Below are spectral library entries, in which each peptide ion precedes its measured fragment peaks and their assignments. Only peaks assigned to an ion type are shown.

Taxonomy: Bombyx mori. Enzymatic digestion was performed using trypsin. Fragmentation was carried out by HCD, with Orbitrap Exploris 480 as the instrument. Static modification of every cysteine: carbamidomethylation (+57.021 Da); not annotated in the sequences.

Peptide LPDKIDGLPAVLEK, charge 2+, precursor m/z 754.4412
169.0976 [0.20] = int PA
183.1497 [0.38] = a2
185.0927 [0.07] = int PD-CO
211.1447 [0.23] = b2
213.0876 [0.37] = int PD
215.1395 [0.07] = int LE-CO
243.1344 [0.09] = int LE
244.1300 [0.24] = int DK
258.1454 [0.47] = y2-H2O
268.1662 [0.31] = int GLP
276.1560 [0.46] = y2
286.1406 [0.09] = int IDG
326.1718 [0.21] = b3
339.2036 [0.06] = int GLPA
341.1828 [0.74] = int PDK
357.2142 [0.07] = int DKI
381.2522 [0.15] = int LPAV
389.2405 [0.59] = y3
436.2579 [0.13] = b4-H2O
454.2686 [0.62] = b4
488.3092 [0.18] = y4
510.2938 [0.14] = int PAVLE
539.3578 [0.11] = a5
549.3412 [0.18] = b5-H2O
560.3272 [0.08] = b11^2
567.3521 [0.29] = b5
569.2925 [0.15] = int PDKID
591.8603 [0.19] = y11^2
638.3894 [0.10] = y6-H2O
649.3749 [0.09] = y12^2
656.3998 [1.00] = y6
682.3790 [0.18] = b6
688.8949 [0.06] = y13-H2O^2
697.9003 [0.53] = y13^2
739.4009 [0.38] = b7
745.4383 [0.09] = p-H2O^2
745.9385 [0.09] = p-H2O^2 13C
769.4841 [0.08] = y7
824.4916 [0.09] = a8
826.5057 [0.48] = y8
852.4857 [0.51] = b8
941.5333 [0.99] = y9
1020.5762 [0.28] = b10
1054.6180 [0.64] = y10
1091.6501 [0.07] = a11
1119.6442 [0.38] = b11
1182.7148 [0.13] = y11
1232.7288 [0.10] = b12
1297.7394 [0.26] = y12
Chance of being right: 0.99

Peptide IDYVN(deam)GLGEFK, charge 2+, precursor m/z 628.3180
136.0759 [1.00] = Imm-Y
143.1181 [0.03] = int GL-CO
147.1131 [0.08] = y1
171.1126 [0.03] = int GL
201.1238 [0.31] = a2
229.1187 [0.29] = b2
235.1449 [0.19] = int YV-CO
251.1031 [0.06] = int DY-CO
263.1394 [0.03] = int YV
279.0978 [0.05] = int DY
286.1398 [0.05] = int N(deam)GL
294.1821 [0.16] = y2
334.1412 [0.02] = int GEF
392.1830 [0.13] = b3
405.2113 [0.03] = y3-H2O
423.2251 [0.03] = y3
480.2468 [0.12] = y4
593.3304 [0.04] = y5
650.3521 [0.24] = y6
747.3677 [0.05] = y7-H2O
748.3545 [0.05] = y7-NH3
765.3796 [0.65] = y7
846.4370 [0.02] = y8-H2O
864.4490 [0.22] = y8
1027.5111 [0.12] = y9
Chance of being right: 0.99

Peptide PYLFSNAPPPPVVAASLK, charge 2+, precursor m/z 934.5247
169.1340 [0.05] = int PV-CO
173.1292 [0.11] = int SL-CO
197.1284 [0.04] = int PV
201.1236 [0.06] = int SL
233.1295 [0.18] = a2
260.1964 [0.03] = y2
261.1245 [0.35] = b2
374.2092 [0.22] = b3
420.1872 [0.04] = int FSNA
489.3074 [0.04] = y5
493.2858 [0.04] = a4
521.2801 [0.05] = b4
538.3362 [0.05] = y11^2
587.3624 [0.06] = int PPPPVV
704.3362 [0.04] = b6-H2O
705.3228 [0.04] = b6-NH3
765.3963 [0.05] = a7
776.3615 [0.05] = b7-NH3
793.3931 [0.12] = b7
881.5547 [0.20] = y9
890.4480 [0.05] = b8
978.6058 [0.30] = y10
1075.6556 [1.00] = y11
1146.7003 [0.08] = y12
1347.7706 [0.10] = y14
1494.8400 [0.05] = y15
Chance of being right: 0.99